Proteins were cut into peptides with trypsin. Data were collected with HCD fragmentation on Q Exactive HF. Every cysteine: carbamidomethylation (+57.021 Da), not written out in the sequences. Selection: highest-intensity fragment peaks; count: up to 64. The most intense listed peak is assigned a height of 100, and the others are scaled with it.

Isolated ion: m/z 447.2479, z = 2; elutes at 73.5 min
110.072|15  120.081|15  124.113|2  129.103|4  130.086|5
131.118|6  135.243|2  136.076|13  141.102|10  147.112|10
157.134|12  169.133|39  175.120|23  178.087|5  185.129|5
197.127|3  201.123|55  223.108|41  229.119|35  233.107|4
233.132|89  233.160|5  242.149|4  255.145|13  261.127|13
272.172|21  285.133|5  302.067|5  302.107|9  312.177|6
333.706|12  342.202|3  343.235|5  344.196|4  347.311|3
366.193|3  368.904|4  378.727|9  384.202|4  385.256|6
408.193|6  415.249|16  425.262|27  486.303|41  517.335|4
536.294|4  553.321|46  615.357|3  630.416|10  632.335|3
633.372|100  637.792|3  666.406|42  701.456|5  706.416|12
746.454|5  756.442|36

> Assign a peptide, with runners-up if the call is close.
M[Oxidation]IFTIPR
Match confidence: firm, 99%

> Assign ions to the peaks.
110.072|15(?)  120.081|15(immonium F)  124.113|2(?)  129.103|4(?)  130.086|5(?)
131.118|6(?)  135.243|2(?)  136.076|13(?)  141.102|10(?)  147.112|10(?)
157.134|12(?)  169.133|39(?)  175.120|23(y1)  178.087|5(?)  185.129|5(?)
197.127|3(b2-CH4SO)  201.123|55(?)  223.108|41(?)  229.119|35(?)  233.107|4(?)
233.132|89(a2)  233.160|5(?)  242.149|4(?)  255.145|13(y2-NH3)  261.127|13(b2)
272.172|21(y2)  285.133|5(?)  302.067|5(?)  302.107|9(?)  312.177|6(?)
333.706|12(?)  342.202|3(?)  343.235|5(?)  344.196|4(b3-CH4SO)  347.311|3(?)
366.193|3(?)  368.904|4(?)  378.727|9(?)  384.202|4(?)  385.256|6(y3)
408.193|6(b3)  415.249|16(precursor-CH4SO^2)  425.262|27(?)  486.303|41(y4)  517.335|4(?)
536.294|4(?)  553.321|46(?)  615.357|3(y5-H2O)  630.416|10(?)  632.335|3(?)
633.372|100(y5)  637.792|3(?)  666.406|42(?)  701.456|5(?)  706.416|12(?)
746.454|5(y6)  756.442|36(?)

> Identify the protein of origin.
Alpha-glycerophosphate oxidase (BSQ49_00485, A0A3Q8CJF4, Liquorilactobacillus hordei), residues 290 to 296.

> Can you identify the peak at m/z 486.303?
The annotation at m/z 486.303 is y4, which stands for the last 4 residues (TIPR), charge 1+.